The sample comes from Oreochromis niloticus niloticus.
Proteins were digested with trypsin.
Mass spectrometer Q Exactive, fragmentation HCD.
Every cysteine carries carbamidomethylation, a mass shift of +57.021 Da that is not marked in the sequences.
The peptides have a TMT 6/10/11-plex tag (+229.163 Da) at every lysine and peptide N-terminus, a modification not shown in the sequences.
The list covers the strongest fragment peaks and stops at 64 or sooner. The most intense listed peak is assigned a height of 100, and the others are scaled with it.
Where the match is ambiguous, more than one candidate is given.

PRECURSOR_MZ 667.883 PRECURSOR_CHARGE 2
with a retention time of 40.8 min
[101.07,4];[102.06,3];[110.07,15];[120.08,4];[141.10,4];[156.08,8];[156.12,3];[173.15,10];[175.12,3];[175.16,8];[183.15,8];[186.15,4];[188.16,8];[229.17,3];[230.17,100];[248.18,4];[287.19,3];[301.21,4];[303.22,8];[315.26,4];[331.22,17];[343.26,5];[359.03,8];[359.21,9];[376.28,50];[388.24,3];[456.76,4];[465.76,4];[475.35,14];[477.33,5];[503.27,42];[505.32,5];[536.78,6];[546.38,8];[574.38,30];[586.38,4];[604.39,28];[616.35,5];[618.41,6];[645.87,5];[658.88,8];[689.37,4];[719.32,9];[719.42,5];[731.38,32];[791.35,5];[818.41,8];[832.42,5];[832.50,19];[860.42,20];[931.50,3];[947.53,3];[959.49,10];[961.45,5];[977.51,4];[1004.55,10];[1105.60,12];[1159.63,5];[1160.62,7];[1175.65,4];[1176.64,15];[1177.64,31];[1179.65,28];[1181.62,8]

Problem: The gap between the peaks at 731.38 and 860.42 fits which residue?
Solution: The match is glutamate (E): gap 129.04, residue mass 129.04.

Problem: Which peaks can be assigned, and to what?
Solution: y1 +K (376.28) | y2 +V (475.35) | y3 +E (604.39) | y4 +D (719.42) | y5 +L (832.50) | y6 +D (947.53) | y7 +G (1004.55) | b1 +T (331.22) | b2 +G (388.24) | b3 +D (503.27) | b4 +L (616.35) | b5 +D (731.38) | b6 +E (860.42) | b7 +V (959.49) | y3-H2O (586.38) | a1 (303.22) | a6 (832.42) | a7 (931.50) | parent-H2O²⁺ (658.88) | E immonium (102.06) | cleaved tag (230.17)

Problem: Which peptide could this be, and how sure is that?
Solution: TGDLDEVK
ID confidence: very high

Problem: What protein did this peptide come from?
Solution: Myotrophin (MTPN, A0A669CB14), residues 12 to 19.